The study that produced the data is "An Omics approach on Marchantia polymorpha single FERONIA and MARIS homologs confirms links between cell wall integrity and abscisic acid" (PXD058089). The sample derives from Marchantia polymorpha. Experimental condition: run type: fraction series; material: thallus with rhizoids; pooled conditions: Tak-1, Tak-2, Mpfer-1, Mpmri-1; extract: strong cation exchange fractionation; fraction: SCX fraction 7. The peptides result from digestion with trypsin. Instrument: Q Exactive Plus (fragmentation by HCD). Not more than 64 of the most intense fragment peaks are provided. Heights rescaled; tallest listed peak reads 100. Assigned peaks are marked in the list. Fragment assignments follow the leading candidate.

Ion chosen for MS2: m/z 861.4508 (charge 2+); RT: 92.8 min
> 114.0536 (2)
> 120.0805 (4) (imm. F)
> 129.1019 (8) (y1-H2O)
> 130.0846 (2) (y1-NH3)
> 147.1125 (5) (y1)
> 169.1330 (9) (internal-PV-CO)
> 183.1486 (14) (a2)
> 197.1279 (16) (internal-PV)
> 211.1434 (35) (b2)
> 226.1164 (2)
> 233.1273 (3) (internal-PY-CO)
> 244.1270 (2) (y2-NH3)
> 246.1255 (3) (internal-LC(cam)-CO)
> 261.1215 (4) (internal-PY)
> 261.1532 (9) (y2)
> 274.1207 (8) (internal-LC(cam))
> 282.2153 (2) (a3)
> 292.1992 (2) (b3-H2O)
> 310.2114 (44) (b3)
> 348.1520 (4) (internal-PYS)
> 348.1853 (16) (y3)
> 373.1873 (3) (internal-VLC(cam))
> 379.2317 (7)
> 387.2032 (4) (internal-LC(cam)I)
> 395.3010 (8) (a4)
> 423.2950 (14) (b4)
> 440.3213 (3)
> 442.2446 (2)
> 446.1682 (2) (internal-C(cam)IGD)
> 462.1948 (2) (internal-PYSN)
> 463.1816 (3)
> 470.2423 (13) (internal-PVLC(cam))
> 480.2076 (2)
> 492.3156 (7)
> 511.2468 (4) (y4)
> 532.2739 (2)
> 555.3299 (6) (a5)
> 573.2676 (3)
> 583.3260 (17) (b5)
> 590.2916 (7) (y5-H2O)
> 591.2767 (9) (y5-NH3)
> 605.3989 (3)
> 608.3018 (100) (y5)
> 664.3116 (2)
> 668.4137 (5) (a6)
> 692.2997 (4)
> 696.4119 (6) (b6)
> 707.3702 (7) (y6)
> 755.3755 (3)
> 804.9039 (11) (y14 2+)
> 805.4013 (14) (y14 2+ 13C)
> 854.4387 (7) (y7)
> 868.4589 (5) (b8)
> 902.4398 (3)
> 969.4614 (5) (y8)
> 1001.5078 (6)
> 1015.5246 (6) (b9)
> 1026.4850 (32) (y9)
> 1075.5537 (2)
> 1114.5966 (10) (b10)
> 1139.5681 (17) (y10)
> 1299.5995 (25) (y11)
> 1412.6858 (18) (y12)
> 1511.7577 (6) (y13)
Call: LPVLC(cam)IGDFVPYSNK, very strong, 99%
Mass error: +0.7 ppm | Matched intensity: 91% | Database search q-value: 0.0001 | Order not fixed by the main ion series: none